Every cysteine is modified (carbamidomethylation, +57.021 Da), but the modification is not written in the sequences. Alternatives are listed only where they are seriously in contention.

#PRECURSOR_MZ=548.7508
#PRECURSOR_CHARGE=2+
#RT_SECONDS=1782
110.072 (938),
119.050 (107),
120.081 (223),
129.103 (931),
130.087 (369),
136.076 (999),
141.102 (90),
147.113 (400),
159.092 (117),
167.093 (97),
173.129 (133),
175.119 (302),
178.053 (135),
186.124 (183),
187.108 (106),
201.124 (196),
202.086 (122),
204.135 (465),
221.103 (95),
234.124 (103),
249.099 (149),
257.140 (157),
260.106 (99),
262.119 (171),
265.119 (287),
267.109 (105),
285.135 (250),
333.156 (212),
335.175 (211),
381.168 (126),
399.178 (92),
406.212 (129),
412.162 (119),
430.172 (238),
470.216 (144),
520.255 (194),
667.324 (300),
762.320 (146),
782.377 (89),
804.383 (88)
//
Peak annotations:
| m/z | ion |
|---|---|
| 136.076 | imm Y |
| 110.072 | imm H |
| 129.103 | y1-18 |
| 204.135 | y2 |
| 147.113 | y1 |
| 130.087 | y1-17 |
| 667.324 | y6 |
| 265.119 | a2 |
| 285.135 | internal-HF |
| 430.172 | b3 |
| 120.081 | imm F |
| 333.156 | internal-FNA |
| 335.175 | y3 |
| 520.255 | y5 |
| 186.124 | y2-18 |
| 262.119 | internal-FN |
| 257.140 | internal-HF-28 |
| 249.099 | internal-EH-18 |
| 762.320 | b6 |
| 470.216 | internal-HFNA |
| 406.212 | y4 |
| 412.162 | b3-18 |
| 187.108 | y2-17 |
| 267.109 | internal-EH |
| 234.124 | internal-FN-28 |
| 260.106 | internal-AMG |
| 399.178 | internal-HFN |
| 804.383 | y7 |
Interpretation: YEHFNAMGK
Confidence: confident
PTMs: none | Formula: C49H69N13O14S | Monoisotopic mass: 1095.4808 Da | Bonds covered: 7 of 8 | Source protein: NADPH--cytochrome P450 reductase (Por, P37040) | Protein positions: 178-186 | Protein's organism: Mus musculus | Observed mass: 1095.487 Da | Residues the ladder does not order: Y1-E2

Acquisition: The sample under study is from Mus musculus. Conditions of this sample: strain: C57BL/6J; material: isolated lung alveolar type 2 cells; genotype: wild type (WT/CreERT). Proteolytic enzyme: trypsin. Instrument: Q Exactive HF; fragmentation: HCD.